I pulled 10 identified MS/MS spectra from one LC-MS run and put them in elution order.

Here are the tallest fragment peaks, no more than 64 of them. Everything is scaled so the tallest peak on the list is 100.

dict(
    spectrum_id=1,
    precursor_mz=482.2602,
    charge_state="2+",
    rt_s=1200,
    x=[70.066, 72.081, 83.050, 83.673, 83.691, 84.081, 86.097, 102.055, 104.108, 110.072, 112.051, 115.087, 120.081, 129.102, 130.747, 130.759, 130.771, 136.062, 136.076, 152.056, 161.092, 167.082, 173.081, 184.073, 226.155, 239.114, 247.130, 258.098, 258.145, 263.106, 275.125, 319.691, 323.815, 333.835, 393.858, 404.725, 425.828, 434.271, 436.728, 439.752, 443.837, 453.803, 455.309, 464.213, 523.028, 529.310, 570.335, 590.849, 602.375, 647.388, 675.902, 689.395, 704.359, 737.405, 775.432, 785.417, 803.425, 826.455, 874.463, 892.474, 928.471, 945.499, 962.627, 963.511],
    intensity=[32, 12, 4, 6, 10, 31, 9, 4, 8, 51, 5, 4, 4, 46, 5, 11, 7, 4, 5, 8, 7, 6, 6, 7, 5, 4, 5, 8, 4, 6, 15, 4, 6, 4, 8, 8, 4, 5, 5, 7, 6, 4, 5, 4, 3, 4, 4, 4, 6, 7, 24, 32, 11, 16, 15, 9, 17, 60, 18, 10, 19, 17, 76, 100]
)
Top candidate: HHSRVSVAA, almost certain, 99%
Matched intensity: 42%; Observed mass: 962.506 Da; Residues whose order the peaks leave open: S3-S6
Assigned peaks: 72.081 [imm V]; 110.072 [imm H]; 161.092 [y2+]; 247.130 [a2+]; 258.145 [int. SVA]; 275.125 [b2+]; 404.725 [y8-H2O++]; 689.395 [y7+]; 704.359 [b6+]; 775.432 [a7+]; 785.417 [b7-H2O+]; 803.425 [b7+]; 826.455 [y8+]; 874.463 [b8+]; 963.511 [prec+]

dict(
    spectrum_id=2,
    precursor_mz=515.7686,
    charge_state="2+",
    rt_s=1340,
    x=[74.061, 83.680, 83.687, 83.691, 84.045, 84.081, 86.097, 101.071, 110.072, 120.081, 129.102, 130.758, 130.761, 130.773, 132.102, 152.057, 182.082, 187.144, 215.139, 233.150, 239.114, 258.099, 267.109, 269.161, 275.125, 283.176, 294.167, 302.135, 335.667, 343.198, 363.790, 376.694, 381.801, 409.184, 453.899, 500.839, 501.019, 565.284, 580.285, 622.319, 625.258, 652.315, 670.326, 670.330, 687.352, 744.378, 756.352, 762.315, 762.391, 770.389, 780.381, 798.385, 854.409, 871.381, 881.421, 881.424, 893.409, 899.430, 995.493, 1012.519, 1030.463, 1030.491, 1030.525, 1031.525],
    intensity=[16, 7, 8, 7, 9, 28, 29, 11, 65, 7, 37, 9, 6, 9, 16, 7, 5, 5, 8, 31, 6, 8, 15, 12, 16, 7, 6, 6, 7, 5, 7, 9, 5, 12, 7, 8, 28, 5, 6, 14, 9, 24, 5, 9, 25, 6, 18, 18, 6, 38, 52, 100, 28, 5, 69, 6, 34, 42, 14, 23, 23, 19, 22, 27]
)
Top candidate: HRSTTSQTI, highly likely, 95%
Matched intensity: 52%; Observed mass: 1029.523 Da; Residues whose order the peaks leave open: H1-R2, S3-S6
Assigned peaks: 74.061 [imm T]; 84.045 [imm Q-NH3]; 86.097 [imm L/I]; 101.071 [imm Q]; 110.072 [imm H]; 132.102 [y1+]; 215.139 [y2-H2O+]; 233.150 [y2+]; 294.167 [b2+]; 335.667 [b6++]; 343.198 [y3-H2O+]; 565.284 [b5-H2O+]; 652.315 [b6-H2O+]; 670.326 [b6+]; 770.389 [a7+]; 780.381 [b7-H2O+]; 798.385 [b7+]; 881.421 [b8-H2O+]; 899.430 [b8+]; 1030.525 [prec+]; 1031.525 [prec+ 13C]

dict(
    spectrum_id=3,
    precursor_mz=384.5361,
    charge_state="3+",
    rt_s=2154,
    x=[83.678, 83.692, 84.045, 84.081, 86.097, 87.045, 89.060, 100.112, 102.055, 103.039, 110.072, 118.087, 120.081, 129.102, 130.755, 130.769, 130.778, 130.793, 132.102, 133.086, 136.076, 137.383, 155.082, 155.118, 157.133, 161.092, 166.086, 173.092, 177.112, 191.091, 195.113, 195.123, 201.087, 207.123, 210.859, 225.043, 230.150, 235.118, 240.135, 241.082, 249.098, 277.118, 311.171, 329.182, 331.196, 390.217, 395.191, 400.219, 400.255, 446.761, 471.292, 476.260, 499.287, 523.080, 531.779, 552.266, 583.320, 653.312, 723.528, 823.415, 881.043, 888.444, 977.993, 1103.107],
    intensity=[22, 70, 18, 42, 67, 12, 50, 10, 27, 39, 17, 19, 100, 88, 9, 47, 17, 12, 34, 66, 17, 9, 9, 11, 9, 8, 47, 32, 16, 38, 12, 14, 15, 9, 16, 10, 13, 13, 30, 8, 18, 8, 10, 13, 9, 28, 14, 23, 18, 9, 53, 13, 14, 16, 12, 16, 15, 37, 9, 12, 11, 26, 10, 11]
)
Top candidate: AEKAVTKEEF, almost certain, 99%
Matched intensity: 34%; Observed mass: 1150.586 Da; Residues whose order the peaks leave open: A1-E2, K7-E9
Assigned peaks: 84.045 [imm E-H2O]; 84.081 [imm K-NH3]; 102.055 [imm E]; 120.081 [imm F]; 166.086 [y1+]; 173.092 [a2+]; 201.087 [b2+]; 277.118 [y2-H2O+]; 311.171 [b3-H2O+]; 329.182 [b3+]; 400.219 [b4+]; 400.255 [int. KAVT]; 471.292 [a5+]; 476.260 [y8++]; 499.287 [b5+]; 531.779 [y9-H2O++]; 552.266 [y4+]; 653.312 [y5+]; 823.415 [y7+]

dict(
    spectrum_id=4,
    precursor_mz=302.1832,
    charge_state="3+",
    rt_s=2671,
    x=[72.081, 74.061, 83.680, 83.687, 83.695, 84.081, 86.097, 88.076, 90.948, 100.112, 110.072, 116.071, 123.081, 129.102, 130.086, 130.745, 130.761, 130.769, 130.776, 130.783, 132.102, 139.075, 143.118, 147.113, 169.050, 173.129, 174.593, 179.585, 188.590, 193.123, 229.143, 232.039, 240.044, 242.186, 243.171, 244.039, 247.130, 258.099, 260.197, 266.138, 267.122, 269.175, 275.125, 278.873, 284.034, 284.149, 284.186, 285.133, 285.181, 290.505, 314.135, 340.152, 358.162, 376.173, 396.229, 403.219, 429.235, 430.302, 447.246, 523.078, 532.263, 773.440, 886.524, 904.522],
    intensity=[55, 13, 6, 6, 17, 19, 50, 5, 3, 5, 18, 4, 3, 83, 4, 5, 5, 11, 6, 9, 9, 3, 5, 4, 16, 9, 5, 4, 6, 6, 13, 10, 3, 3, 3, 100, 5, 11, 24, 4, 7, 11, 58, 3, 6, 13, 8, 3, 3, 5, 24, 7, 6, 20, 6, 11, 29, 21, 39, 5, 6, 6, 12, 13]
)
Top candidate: HHTVGLKL, almost certain, 99%
Matched intensity: 37%; Observed mass: 903.528 Da; Residues whose order the peaks leave open: none
Assigned peaks: 72.081 [imm V]; 74.061 [imm T]; 84.081 [imm K-NH3]; 86.097 [imm L/I]; 110.072 [imm H]; 132.102 [y1+]; 179.585 [b3-H2O++]; 188.590 [b3++]; 242.186 [y2-H2O+]; 243.171 [y2-NH3+]; 247.130 [a2+]; 260.197 [y2+]; 275.125 [b2+]; 358.162 [b3-H2O+]; 376.173 [b3+]; 430.302 [y4+]; 532.263 [b5+]; 773.440 [b7+]

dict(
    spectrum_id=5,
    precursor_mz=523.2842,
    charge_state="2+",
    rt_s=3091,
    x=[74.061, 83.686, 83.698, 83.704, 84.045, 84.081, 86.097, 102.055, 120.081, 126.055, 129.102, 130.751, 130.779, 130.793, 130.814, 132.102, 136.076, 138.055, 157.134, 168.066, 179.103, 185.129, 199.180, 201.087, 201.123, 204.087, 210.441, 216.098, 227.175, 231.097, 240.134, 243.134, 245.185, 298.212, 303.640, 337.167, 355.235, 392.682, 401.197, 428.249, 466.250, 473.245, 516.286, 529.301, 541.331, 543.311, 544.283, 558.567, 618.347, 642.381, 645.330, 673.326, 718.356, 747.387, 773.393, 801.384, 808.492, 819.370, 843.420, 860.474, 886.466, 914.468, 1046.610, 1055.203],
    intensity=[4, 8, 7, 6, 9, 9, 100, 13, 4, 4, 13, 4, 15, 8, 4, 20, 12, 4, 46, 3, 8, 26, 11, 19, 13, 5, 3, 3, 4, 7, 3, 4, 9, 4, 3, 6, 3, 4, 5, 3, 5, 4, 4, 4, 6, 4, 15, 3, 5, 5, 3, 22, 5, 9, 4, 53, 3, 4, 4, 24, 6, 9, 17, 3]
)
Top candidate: TRSQAEQLL, almost certain, 98%
Matched intensity: 44%; Observed mass: 1044.554 Da; Residues whose order the peaks leave open: T1-Q4
Assigned peaks: 74.061 [a1+]; 84.045 [imm E-H2O]; 86.097 [imm L/I]; 102.055 [imm E]; 132.102 [y1+]; 227.175 [y2-H2O+]; 245.185 [y2+]; 337.167 [b6++]; 355.235 [y3-H2O+]; 392.682 [b7-NH3++]; 401.197 [b7++]; 473.245 [b4+]; 516.286 [a5+]; 544.283 [b5+]; 645.330 [a6+]; 673.326 [b6+]; 773.393 [a7+]; 801.384 [b7+]; 914.468 [b8+]

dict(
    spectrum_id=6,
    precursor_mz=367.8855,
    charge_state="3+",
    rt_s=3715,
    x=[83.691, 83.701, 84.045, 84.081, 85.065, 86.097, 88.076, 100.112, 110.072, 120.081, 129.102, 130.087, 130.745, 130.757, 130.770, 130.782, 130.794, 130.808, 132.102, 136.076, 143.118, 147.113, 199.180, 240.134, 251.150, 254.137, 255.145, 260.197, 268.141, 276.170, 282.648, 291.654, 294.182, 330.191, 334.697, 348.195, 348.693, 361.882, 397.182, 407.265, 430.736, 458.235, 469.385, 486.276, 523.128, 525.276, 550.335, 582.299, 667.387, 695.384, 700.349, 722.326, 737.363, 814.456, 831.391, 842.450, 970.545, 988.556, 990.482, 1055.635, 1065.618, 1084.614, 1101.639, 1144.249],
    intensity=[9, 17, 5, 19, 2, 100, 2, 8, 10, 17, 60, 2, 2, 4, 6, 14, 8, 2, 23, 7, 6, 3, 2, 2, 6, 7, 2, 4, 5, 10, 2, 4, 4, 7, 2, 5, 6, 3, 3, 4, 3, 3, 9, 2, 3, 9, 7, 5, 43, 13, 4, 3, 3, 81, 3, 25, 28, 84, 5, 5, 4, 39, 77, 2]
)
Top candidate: [-17.0265]-QREKGIFKL, almost certain, 99%
Matched intensity: 56%; Observed mass: 1100.635 Da; Residues whose order the peaks leave open: Q1-R2
Assigned peaks: 84.045 [a1+]; 84.081 [imm K-NH3]; 86.097 [imm L/I]; 120.081 [imm F]; 132.102 [y1+]; 254.137 [b4-H2O++]; 260.197 [y2+]; 268.141 [b2+]; 282.648 [b5-H2O++]; 291.654 [b5++]; 348.195 [b6++]; 361.882 [prec-H2O+++]; 397.182 [b3+]; 407.265 [y3+]; 525.276 [b4+]; 582.299 [b5+]; 667.387 [a6+]; 695.384 [b6+]; 814.456 [a7+]; 842.450 [b7+]; 970.545 [b8+]; 1101.639 [prec+]

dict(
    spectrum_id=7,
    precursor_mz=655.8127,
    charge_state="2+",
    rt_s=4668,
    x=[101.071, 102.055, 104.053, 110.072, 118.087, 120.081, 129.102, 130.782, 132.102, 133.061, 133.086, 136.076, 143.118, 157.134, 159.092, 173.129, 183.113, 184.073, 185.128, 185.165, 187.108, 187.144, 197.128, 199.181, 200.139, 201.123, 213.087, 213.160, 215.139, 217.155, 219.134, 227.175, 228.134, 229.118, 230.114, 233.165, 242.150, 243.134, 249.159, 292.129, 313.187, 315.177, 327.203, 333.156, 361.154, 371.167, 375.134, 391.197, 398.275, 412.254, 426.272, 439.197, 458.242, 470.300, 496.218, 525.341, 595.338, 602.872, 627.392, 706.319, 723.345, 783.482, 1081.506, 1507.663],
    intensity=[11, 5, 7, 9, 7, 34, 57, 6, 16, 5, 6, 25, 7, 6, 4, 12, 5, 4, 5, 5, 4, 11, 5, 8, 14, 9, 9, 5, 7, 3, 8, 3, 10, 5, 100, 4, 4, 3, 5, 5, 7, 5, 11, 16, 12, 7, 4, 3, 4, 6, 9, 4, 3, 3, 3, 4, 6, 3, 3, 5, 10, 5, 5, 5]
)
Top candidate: NAFYQVLNMPN, almost certain, 99%
Matched intensity: 44%; Observed mass: 1309.611 Da; Residues whose order the peaks leave open: N1-F3, Q5-V6, L7-N8
Assigned peaks: 101.071 [imm Q]; 104.053 [imm M]; 120.081 [imm F]; 133.061 [y1+]; 136.076 [imm Y]; 213.087 [y2-NH3+]; 230.114 [y2+]; 327.203 [int. VLN]; 333.156 [b3+]; 361.154 [y3+]; 391.197 [int. YQV]; 439.197 [int. FYQ]; 458.242 [int. VLNM]; 496.218 [b4+]; 706.319 [b6-NH3+]; 723.345 [b6+]; 1081.506 [b9+]

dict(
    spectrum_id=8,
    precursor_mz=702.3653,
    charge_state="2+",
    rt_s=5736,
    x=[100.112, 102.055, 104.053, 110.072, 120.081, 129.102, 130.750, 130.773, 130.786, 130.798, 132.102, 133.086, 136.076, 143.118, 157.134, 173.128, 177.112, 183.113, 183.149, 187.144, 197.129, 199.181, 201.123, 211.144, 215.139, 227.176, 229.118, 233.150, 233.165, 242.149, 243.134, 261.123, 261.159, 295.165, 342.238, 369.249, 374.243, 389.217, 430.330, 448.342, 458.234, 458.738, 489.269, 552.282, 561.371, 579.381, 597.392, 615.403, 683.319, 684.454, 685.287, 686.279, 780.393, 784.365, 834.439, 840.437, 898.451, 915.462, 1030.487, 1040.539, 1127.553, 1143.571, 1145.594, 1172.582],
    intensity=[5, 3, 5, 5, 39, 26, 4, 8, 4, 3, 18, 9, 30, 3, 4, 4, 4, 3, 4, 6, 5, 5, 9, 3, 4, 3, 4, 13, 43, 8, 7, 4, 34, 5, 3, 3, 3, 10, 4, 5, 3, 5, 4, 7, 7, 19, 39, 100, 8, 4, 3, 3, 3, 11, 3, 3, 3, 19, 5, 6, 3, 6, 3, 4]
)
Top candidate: FLLDPYKYMTL, almost certain, 99%
Matched intensity: 42%; Observed mass: 1402.716 Da; Residues whose order the peaks leave open: F1-L2, P5-Y8
Assigned peaks: 104.053 [imm M]; 120.081 [imm F]; 132.102 [y1+]; 136.076 [imm Y]; 215.139 [y2-H2O+]; 233.150 [y2+]; 233.165 [a2+]; 261.159 [b2+]; 374.243 [b3+]; 389.217 [int. PYK]; 458.234 [y7++]; 489.269 [b4+]; 552.282 [int. PYKY]; 683.319 [int. PYKYM]; 784.365 [int. PYKYMT]; 915.462 [y7+]; 1030.487 [y8+]; 1040.539 [b8+]; 1143.571 [y9+]

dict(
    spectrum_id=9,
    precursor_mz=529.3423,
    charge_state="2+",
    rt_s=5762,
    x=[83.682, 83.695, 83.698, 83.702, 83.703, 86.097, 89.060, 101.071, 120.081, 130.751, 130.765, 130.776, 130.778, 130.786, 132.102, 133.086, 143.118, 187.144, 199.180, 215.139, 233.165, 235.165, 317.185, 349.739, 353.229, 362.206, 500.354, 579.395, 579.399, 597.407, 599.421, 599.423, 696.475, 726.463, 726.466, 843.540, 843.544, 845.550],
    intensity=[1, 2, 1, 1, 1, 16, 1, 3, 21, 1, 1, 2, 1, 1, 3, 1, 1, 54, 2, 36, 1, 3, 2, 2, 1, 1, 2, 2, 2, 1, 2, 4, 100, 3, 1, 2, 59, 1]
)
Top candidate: TLFPVRLLV, almost certain, 99%
Matched intensity: 87%; Observed mass: 1056.670 Da; Residues whose order the peaks leave open: T1-L2, R6-V9
Assigned peaks: 86.097 [imm L/I]; 120.081 [imm F]; 187.144 [a2+]; 215.139 [b2+]; 353.229 [int. PVR]; 362.206 [b3+]; 500.354 [y4+]; 579.395 [int. PVRLL]; 599.423 [y5+]; 696.475 [y6+]; 843.544 [y7+]

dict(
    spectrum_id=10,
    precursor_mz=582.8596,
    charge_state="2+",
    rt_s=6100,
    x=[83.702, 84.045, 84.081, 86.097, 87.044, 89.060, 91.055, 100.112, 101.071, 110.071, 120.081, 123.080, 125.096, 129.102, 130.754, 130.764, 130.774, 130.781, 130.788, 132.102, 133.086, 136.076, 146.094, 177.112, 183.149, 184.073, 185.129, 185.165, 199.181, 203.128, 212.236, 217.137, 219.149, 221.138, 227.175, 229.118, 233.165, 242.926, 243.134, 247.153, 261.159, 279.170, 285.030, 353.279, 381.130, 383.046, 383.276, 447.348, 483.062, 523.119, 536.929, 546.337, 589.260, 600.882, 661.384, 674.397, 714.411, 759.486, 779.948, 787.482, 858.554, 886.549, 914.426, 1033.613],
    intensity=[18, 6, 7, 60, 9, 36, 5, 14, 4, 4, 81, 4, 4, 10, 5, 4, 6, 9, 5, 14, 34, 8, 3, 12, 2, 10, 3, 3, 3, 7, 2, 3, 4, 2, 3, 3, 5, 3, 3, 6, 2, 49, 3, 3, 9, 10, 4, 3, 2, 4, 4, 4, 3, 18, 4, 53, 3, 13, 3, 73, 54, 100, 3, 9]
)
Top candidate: RLLYQLVFL, almost certain, 99%
Matched intensity: 63%; Observed mass: 1163.705 Da; Residues whose order the peaks leave open: R1-L3
Assigned peaks: 84.045 [imm Q-NH3]; 86.097 [imm L/I]; 101.071 [imm Q]; 120.081 [imm F]; 132.102 [y1+]; 136.076 [imm Y]; 199.181 [int. LL-CO]; 227.175 [int. LL]; 261.159 [y2-H2O+]; 279.170 [y2+]; 383.276 [b3+]; 546.337 [b4+]; 674.397 [b5+]; 759.486 [a6+]; 787.482 [b6+]; 858.554 [a7+]; 886.549 [b7+]; 1033.613 [b8+]

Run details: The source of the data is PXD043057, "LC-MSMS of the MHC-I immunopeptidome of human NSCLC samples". The sample is from Homo sapiens. The sample: material: lung tumor tissue; clinical group: non-small cell lung carcinoma; extract: MHC class I immunoprecipitation (W6/32), eluted peptides. A protease was not used on the sample before the peptides were measured. Instrument of acquisition: orbitrap.